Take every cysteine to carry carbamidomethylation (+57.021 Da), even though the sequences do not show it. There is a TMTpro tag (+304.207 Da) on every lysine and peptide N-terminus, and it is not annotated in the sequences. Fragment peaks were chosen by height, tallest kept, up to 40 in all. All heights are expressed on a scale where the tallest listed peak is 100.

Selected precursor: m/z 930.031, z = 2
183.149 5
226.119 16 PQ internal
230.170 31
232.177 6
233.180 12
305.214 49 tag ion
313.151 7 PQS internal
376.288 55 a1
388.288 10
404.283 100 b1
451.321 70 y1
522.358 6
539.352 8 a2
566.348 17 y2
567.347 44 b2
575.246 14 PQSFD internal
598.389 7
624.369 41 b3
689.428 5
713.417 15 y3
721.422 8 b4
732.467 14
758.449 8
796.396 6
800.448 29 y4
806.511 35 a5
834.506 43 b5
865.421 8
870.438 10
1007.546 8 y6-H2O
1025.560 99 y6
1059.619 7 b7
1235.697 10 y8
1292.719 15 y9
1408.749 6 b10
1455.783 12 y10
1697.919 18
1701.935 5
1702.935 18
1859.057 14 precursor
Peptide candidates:
1) VYGPLPQSFDK (0.99)
Modified residues: only the fixed ones; Elemental formula: C75[13C]14H137N15[15N]4O23; Calculated monoisotopic mass: 1858.0486 Da; Intensity explained: 81%; Cleavages seen: 9 of 10; Cleavage: one end was not made by the enzyme; Residues the ladder does not order: P6-Q7

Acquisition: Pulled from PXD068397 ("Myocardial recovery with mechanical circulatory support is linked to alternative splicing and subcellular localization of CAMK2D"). Species sampled: Homo sapiens. Cleavage enzyme: trypsin. Measured on Q Exactive HF-X. These are deconvoluted peaks, so an ion of higher charge, the precursor included, can appear at its 1+ m/z.